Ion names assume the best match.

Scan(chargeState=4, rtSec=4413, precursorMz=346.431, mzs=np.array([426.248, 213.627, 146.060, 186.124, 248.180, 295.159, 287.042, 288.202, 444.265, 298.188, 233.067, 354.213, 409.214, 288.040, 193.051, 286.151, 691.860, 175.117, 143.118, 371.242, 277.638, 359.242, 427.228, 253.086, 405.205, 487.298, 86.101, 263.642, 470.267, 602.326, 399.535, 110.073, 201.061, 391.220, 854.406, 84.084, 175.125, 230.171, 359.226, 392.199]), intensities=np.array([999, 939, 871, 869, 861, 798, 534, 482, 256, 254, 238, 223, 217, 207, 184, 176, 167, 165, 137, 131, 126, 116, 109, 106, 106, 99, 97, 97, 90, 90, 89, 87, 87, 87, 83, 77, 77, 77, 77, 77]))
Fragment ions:
175.117 → y1
288.202 → y2
359.242 → y3
487.298 → y4
602.326 → y5
854.406 → y7
470.267 → y4-NH3
143.118 → a1
110.073 → immonium H
Suggested sequence: [Carbamidomethyl]-IKETDHDQAIR (prob. 30%)
Precursor neutral mass: 1381.695 Da

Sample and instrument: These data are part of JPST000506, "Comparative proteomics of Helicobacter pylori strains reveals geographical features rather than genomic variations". Experimental condition: organism: Helicobacter pylori. Cleavage enzyme: trypsin.